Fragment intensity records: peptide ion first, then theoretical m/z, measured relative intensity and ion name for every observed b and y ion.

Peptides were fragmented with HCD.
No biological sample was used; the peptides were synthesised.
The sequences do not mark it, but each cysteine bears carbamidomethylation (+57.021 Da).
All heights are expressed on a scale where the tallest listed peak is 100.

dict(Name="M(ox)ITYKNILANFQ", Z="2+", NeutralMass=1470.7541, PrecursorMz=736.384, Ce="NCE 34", masses=[147.08,261.13,294.14,362.17,384.19,408.19,440.73,479.22,497.28,525.24,532.79,589.82,653.33,663.35,767.38,880.46,947.53,993.54,1064.58,1110.59,1178.62,1211.64], heights=[100,39,94,24,1,6,5,5,3,4,4,1,5,3,12,18,2,6,7,1,6,2], annotation=["y(1)+","b(2)+","y(2)+","b(3)+","b(6)++","y(3)+","b(7)++","y(4)+","b(8)++","b(4)+","b(9)++","b(10)++","b(5)+","b(11)++","b(6)+","b(7)+","y(8)+","b(8)+","b(9)+","y(9)+","b(10)+","y(10)+"])

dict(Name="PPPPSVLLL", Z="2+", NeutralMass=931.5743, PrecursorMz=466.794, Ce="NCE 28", masses=[132.10,195.11,245.19,476.25,575.32,688.40,801.49], heights=[20,1,21,4,58,100,28], annotation=["y(1)+","b(2)+","y(2)+","b(5)+","b(6)+","b(7)+","b(8)+"])

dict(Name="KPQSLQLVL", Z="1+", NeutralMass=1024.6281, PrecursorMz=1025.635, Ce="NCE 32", masses=[226.15,354.21,441.25,554.33,682.39,795.47,894.54,897.54], heights=[32,25,13,40,46,86,100,10], annotation=["b(2)+","b(3)+","b(4)+","b(5)+","b(6)+","b(7)+","b(8)+","y(8)+"])

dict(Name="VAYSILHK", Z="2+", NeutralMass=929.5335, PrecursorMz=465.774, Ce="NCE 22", masses=[147.11,171.11,284.17,334.18,380.72,397.26,416.24,421.21,510.34,597.37,647.38,760.44,784.44,831.47], heights=[5,49,8,5,43,6,24,2,6,30,1,100,5,36], annotation=["y(1)+","b(2)+","y(2)+","b(3)+","y(6)++","y(3)+","y(7)++","b(4)+","y(4)+","y(5)+","b(6)+","y(6)+","b(7)+","y(7)+"])

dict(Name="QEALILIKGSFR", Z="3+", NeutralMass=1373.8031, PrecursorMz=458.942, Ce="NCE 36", masses=[175.12,258.11,297.67,322.19,329.15,354.21,409.22,410.76,442.23,466.24,467.30,523.84,559.36,594.34,707.42,820.50,933.59], heights=[14,3,17,3,3,10,7,15,3,99,11,4,3,100,63,42,11], annotation=["y(1)+","b(2)+","y(5)++","y(2)+","b(3)+","y(6)++","y(3)+","y(7)++","b(4)+","y(4)+","y(8)++","y(9)++","y(10)++","y(5)+","y(6)+","y(7)+","y(8)+"])

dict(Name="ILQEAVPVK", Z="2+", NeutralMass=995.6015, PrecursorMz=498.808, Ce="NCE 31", masses=[147.11,227.18,246.18,343.23,355.23,385.72,442.30,484.28,513.34,555.31,642.38,654.38,770.44,883.52], heights=[27,32,5,100,6,9,7,1,16,4,41,3,69,24], annotation=["y(1)+","b(2)+","y(2)+","y(3)+","b(3)+","y(7)++","y(4)+","b(4)+","y(5)+","b(5)+","y(6)+","b(6)+","y(7)+","y(8)+"])